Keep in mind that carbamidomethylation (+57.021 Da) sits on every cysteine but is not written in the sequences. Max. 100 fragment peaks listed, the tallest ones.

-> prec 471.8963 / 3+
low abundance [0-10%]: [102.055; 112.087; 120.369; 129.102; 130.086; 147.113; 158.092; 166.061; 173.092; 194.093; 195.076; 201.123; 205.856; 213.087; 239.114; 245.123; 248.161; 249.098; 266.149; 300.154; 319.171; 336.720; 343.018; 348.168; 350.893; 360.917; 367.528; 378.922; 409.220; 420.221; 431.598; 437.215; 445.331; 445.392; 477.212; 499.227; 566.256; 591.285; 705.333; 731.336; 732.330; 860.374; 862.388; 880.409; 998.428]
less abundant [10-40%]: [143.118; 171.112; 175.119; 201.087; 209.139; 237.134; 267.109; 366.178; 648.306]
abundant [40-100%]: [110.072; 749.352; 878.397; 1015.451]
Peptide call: VAEVHETGGNTGSR
ID confidence: near certain, 99%
Modified residues: none | Formula: C56H92N20O23 | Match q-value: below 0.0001 | From protein: phenylalanine--tRNA ligase (pheS, A0A0B7GVG9) | Observed mass: 1412.667 Da | Order taken from the database: V1-A2, G12-S13
Ion assignments:
  102.055 imm(E)
  110.072 imm(H)
  112.087 imm(R-NH3)
  143.118 a2
  158.092 y1-NH3
  171.112 b2
  173.092 internal AE-CO
  175.119 y1
  201.087 internal AE
  209.139 internal VH-CO
  237.134 internal VH
  239.114 internal HE-CO
  245.123 y2-NH3
  249.098 internal HE-H2O
  267.109 internal HE
  300.154 b3
  319.171 y3
  366.178 y8-H2O(2+)
  420.221 y4
  437.215 internal AEVH
  499.227 y10-H2O(2+)
  591.285 y6
  648.306 y7
  731.336 y8-H2O
  732.330 y8-NH3
  749.352 y8
  860.374 y9-H2O
  878.397 y9
  880.409 b9
  998.428 y10-NH3
  1015.451 y10

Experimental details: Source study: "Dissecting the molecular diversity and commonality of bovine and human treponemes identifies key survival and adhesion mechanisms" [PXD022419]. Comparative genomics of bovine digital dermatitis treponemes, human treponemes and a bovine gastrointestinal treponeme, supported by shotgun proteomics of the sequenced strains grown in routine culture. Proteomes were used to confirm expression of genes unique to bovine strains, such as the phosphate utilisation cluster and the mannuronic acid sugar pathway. Digestion enzyme: trypsin. The data come from Q Exactive.